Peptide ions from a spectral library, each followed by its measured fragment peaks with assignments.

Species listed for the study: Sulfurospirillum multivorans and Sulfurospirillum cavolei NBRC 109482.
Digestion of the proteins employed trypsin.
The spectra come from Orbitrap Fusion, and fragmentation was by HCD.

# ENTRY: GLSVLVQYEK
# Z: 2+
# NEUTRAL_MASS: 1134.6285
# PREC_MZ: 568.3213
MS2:
(110.071, 16)|(120.081, 44)|(129.102, 57) y1-H2O|(130.086, 21) y1-NH3|
(136.076, 36) imm(Y)|(143.118, 88) a2|(147.113, 37) y1|(155.082, 16)|
(159.113, 31) internal-SV-CO|(169.097, 14) internal-SV-H2O|(171.113, 43) b2|(173.092, 19)|
(173.128, 14) internal-LS-CO|(173.453, 19)|(175.119, 14)|(185.165, 10) internal-VL-CO|
(187.108, 17) internal-SV|(197.092, 9)|(197.128, 9)|(201.087, 16)|
(201.123, 30) internal-LS|(213.160, 9) internal-VL|(214.119, 12)|(214.155, 21)|
(215.139, 9)|(228.134, 9) internal-VQ|(229.118, 13)|(231.113, 18)|
(234.145, 14)|(240.134, 39) b3-H2O|(249.123, 23)|(258.145, 38) b3|
(259.108, 13)|(276.155, 12) y2|(277.118, 9)|(285.135, 11)|
(300.192, 10) internal-LSV|(311.208, 14)|(318.145, 14)|(319.198, 8)|
(339.203, 24) b4-H2O|(341.218, 11) internal-LVQ|(357.214, 9) b4|(359.192, 8)|
(388.151, 14)|(439.219, 28) y3|(505.263, 40)|(549.267, 8) y4-H2O|
(550.251, 13) y4-NH3|(618.347, 40)|(644.301, 10)|(666.347, 63) y5|
(668.378, 10)|(688.363, 14)|(731.431, 21)|(773.344, 9)|
(779.431, 100) y6|(801.449, 9)|(860.474, 18)|(878.500, 23) y7|
(886.427, 14)|(893.519, 12)|(965.532, 62) y8|(985.496, 12)
END
Conf.: near certain

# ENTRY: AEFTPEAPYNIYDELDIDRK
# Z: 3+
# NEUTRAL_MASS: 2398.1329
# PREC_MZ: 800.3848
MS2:
(120.081, 58) imm(F)|(129.102, 20) y1-H2O|(136.076, 31) imm(Y)|(143.118, 19)|
(147.113, 9) y1|(169.097, 10) internal-AP|(171.113, 7) internal-TP-CO|(173.092, 33) a2|
(175.119, 10)|(199.108, 17) internal-TP|(199.181, 14)|(201.087, 68) b2|
(201.123, 8)|(215.139, 8)|(221.128, 23) internal-FT-CO|(227.103, 33) internal-PE|
(227.175, 11)|(242.150, 8)|(244.093, 16)|(249.123, 32) internal-FT|
(256.202, 25)|(284.197, 16)|(298.140, 41) internal-PEA|(298.212, 10)|
(303.214, 17) y2|(329.182, 13)|(343.161, 8)|(348.155, 24) b3|
(355.234, 28)|(357.177, 12)|(375.166, 14) internal-PYN|(426.271, 24)|
(449.203, 20) b4|(488.250, 9) internal-PYNI|(531.325, 19) y4|(567.798, 10)|
(646.352, 14) y5|(650.987, 22)|(759.436, 8) y6|(765.427, 14)|
(785.384, 10)|(805.445, 8)|(827.410, 57) y13++|(862.928, 37) y14++|
(866.474, 17)|(867.476, 19)|(888.479, 13) y7|(927.450, 9) y15++|
(966.972, 7) y16-H2O++|(975.976, 100) y16++|(979.558, 11)|(980.560, 15)|
(1003.505, 22) y8|(1026.500, 14) y17++|(1073.567, 23)|(1074.569, 35)|
(1142.621, 18)|(1143.623, 34)|(1166.569, 45) y9|(1242.692, 13)|
(1279.653, 11) y10|(1315.714, 8)|(1393.696, 8) y11|(1653.813, 19) y13
END
Conf.: near certain